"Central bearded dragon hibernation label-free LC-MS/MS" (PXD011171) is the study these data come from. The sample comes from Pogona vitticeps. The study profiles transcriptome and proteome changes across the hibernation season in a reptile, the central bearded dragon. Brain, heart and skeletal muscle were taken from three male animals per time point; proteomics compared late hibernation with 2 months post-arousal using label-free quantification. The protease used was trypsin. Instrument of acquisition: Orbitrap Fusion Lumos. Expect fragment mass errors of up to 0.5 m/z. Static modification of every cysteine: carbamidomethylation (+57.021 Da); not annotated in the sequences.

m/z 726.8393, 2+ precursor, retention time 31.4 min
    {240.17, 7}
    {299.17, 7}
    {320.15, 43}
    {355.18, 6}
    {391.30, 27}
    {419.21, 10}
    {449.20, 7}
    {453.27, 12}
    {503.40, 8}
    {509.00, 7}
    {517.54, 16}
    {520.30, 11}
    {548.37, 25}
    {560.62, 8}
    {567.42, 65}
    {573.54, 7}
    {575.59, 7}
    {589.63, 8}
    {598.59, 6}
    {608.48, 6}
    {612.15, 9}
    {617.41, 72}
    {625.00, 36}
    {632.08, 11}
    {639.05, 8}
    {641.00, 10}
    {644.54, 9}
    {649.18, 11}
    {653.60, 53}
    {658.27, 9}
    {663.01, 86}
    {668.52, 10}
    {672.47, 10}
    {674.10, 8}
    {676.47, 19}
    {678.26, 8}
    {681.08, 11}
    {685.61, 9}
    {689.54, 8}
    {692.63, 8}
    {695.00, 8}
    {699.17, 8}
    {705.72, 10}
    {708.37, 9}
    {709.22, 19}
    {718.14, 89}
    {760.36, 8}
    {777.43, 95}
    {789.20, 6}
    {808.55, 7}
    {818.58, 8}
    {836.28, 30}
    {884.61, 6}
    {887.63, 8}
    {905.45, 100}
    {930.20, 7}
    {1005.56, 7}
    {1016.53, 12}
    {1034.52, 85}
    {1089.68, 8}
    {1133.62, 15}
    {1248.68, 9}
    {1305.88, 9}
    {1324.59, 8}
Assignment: FGDVEKCPRCGK [very high, 99%]
Calculated mass: 1451.6650 Da
Error: -0.6 ppm
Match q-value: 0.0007
Source protein: Cysteine and glycine-rich protein 3 (CSRP3, A0A6J0SQ70)
Location: 115-126
Measured neutral mass: 1451.664 Da
Order not fixed by the main ion series: C10-K12
Labelled peaks:
- b3, 320.15
- a4, 391.30
- b4, 419.21
- y7++, 453.27
- y4-NH3, 503.40
- y4, 520.30
- b5, 548.37
- y9++, 567.42
- y5, 617.41
- y10++, 625.00
- y11-H2O++, 644.54
- y11++, 653.60
- b6-H2O, 658.27
- b6, 676.47
- precursor-H2O++, 718.14
- y6-NH3, 760.36
- y6, 777.43
- b7, 836.28
- y7, 905.45
- y8-H2O, 1016.53
- y8, 1034.52
- b9, 1089.68
- y9, 1133.62
- y10, 1248.68